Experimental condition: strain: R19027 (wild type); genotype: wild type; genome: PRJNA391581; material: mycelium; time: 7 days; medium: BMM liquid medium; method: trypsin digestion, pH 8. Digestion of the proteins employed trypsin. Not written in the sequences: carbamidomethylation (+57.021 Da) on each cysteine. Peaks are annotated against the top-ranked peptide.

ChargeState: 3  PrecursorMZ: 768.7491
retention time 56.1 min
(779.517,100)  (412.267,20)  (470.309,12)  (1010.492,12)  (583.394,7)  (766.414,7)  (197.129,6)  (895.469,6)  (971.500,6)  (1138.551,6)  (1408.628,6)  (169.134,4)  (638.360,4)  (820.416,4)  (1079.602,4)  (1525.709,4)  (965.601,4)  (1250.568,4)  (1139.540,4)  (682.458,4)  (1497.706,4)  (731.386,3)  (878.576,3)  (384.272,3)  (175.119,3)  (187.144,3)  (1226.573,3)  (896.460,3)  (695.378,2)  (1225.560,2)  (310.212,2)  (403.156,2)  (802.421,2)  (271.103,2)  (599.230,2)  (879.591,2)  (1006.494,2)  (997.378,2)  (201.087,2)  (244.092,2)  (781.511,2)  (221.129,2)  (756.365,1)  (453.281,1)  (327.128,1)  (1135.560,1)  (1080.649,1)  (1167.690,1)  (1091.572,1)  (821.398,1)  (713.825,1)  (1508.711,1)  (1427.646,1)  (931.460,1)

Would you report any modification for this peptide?
No, nothing to report.

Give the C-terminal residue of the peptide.
Arginine, written R.

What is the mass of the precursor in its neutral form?
Taking the proton mass 1.00728 off the m/z and then multiplying by 3 gives 2303.225 Da.

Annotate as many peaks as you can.
175.119 → y1 +R
470.309 → y4 +PVV
583.394 → y5 +L
682.458 → y6 +V
779.517 → y7 +P
878.576 → y8 +V
965.601 → y9 +S
412.267 → b4
638.360 → b6 +PE
695.378 → b7 +G
766.414 → b8 +A
895.469 → b9 +E
1010.492 → b10 +D
1138.551 → b11 +Q
1225.560 → b12 +S
713.825 → b14 2+ +NS
1525.709 → b15 +V
453.281 → y4-NH3
1408.628 → b14-H2O
1508.711 → b15-NH3
384.272 → a4
169.134 → int(VP-CO)
197.129 → int(VP)
201.087 → int(AE)
244.092 → int(DQ)
310.212 → int(PVL)
599.230 → int(PEGAED)
1226.573 → b12 isotope

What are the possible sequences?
{"RAALPEGAEDQSNSVPVLPVVR": "99%"}

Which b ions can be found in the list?
b4, b6, b7, b8, b9, b10, b11, b12, b14 and b15.

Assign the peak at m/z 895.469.
The identity of the m/z 895.469 peak is b9: the first 9 residues (RAALPEGAE), charge 1+.

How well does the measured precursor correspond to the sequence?
The deviation from the calculated m/z of 768.7484 is +0.9 ppm.